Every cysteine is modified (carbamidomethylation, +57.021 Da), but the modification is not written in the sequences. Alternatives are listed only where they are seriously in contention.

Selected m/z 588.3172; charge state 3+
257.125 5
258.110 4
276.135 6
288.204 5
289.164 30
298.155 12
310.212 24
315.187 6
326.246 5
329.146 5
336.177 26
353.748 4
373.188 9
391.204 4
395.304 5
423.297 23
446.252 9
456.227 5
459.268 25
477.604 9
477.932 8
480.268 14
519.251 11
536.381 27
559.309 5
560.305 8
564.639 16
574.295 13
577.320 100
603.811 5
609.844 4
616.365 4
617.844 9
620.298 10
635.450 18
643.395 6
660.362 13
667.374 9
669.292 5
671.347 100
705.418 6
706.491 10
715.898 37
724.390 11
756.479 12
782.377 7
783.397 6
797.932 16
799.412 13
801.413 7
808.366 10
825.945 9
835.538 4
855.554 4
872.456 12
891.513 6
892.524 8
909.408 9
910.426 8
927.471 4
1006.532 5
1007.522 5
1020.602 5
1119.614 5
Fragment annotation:
480.268,y4
577.320,y5
289.164,y5²⁺
705.418,y6
446.252,y7²⁺
1006.532,y8
1119.614,y9
560.305,y9²⁺
609.844,y10²⁺
660.362,y11²⁺
724.390,y12²⁺
797.932,y13²⁺
564.639,y14³⁺
872.456,b8
298.155,b3-H2O
373.188,PFQ internal
Leading candidate: APFQTVLDWKPPHAR [confident]
Formula: C83H123N23O20; Precursor mass error: -1.0 ppm; Cleavages seen: 11 of 14; Protein: Acetyl-coenzyme A synthetase (acs, A0A7Y4MQA1); Residues: 70-84; Protein's organism: Myxococcus xanthus; Neutral mass: 1761.930 Da; Residues whose order the peaks leave open: P12-R15
Likely co-fragmented peptide: PIVLIVAEQQPDGNLR [z=3] - y2 288.204, b3 310.212, b4 423.297, y4 459.268, b5 536.381, y5 574.295, b6 635.450, y6 671.347, b7 706.491, y7 799.412, y8 927.471

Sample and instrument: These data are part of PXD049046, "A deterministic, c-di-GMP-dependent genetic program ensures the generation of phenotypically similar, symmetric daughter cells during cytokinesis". Organism(s): Myxococcus xanthus. Recorded for this sample: material: cells; treatment: biotin 100 µM and cephalexin 35 µg/ml; time: 4 h; medium: 1% CTT liquid medium; extract: streptavidin enrichment of biotinylated proteins, on-bead tryptic digest. Proteolytic enzyme: trypsin. The instrument was Orbitrap Exploris 480, and the fragmentation method was HCD.